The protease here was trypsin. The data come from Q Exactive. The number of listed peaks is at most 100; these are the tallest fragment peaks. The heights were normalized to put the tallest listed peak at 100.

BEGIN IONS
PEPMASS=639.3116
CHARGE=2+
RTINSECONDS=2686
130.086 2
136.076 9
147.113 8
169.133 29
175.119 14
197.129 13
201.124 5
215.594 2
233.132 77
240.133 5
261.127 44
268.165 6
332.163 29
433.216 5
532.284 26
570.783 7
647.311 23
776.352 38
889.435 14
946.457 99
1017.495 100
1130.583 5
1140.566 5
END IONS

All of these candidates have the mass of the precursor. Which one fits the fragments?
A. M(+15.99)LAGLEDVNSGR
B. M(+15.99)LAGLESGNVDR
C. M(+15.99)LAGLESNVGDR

A. b and y ions matched in the spectrum: 11 for A, 9 for B and 9 for C.

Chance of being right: 99%
Annotated peaks: y1 = 175.119, b2-CH4SO = 197.129, a2 = 233.132, b2 = 261.127, b3-CH4SO = 268.165, b3 = 332.163, y4 = 433.216, y5 = 532.284, y6 = 647.311, y7 = 776.352, y8 = 889.435, y9 = 946.457, y10 = 1017.495, y11 = 1130.583